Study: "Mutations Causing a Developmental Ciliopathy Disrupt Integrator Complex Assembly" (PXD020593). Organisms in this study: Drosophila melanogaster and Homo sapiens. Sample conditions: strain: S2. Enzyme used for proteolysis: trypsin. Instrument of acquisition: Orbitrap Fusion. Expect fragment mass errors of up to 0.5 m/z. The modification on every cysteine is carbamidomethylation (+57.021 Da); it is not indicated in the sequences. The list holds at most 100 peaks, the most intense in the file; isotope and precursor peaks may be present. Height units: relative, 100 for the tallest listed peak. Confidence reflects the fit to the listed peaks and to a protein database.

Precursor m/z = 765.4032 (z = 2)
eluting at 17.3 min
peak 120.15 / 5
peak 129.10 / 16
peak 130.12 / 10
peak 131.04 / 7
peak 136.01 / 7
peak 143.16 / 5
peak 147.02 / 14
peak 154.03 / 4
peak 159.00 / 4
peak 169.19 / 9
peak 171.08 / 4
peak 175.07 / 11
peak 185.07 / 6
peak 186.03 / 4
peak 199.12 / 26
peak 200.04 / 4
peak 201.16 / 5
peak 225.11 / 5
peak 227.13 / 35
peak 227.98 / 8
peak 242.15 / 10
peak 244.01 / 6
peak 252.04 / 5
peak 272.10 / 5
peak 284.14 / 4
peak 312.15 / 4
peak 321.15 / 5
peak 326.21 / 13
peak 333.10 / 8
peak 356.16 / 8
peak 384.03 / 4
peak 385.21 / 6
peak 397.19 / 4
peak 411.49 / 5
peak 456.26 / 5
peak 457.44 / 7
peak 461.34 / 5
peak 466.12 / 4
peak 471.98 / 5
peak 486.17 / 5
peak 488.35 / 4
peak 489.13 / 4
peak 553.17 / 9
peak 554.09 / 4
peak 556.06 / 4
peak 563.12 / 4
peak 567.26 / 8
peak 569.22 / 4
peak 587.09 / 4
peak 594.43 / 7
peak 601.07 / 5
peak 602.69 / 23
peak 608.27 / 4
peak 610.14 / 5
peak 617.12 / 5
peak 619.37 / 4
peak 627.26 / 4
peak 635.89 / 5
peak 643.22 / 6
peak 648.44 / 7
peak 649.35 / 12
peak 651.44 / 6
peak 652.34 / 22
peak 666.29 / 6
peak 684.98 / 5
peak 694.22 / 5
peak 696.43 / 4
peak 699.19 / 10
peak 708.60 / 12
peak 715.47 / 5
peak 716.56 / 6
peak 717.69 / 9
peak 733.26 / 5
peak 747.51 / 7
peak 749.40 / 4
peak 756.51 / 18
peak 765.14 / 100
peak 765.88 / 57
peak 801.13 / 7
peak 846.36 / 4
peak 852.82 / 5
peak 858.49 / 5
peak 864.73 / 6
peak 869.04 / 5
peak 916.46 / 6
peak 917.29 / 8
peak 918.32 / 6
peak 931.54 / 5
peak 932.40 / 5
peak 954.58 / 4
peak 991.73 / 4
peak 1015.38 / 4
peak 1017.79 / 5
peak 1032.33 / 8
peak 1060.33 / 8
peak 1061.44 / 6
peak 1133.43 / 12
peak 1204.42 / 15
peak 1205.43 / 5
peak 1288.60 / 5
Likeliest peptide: ILVATDNHLGYGEK
ID confidence: very strong
Runners-up: none
Mods: none | Matched intensity: 33% | Precursor neutral mass: 1528.792 Da
Marked peaks:
m/z 129.10: y1-H2O
m/z 136.01: immonium Y
m/z 147.02: y1
m/z 199.12: a2
m/z 227.13: b2
m/z 326.21: b3
m/z 333.10: y3
m/z 397.19: b4
m/z 553.17: y5
m/z 554.09: y5 13C
m/z 567.26: y10++
m/z 602.69: y11++
m/z 652.34: y12++
m/z 666.29: y6
m/z 708.60: y13++
m/z 756.51: prec-H2O++
m/z 846.36: b8-H2O
m/z 917.29: y8
m/z 1015.38: y9-NH3
m/z 1032.33: y9
m/z 1133.43: y10
m/z 1204.42: y11
m/z 1205.43: y11 13C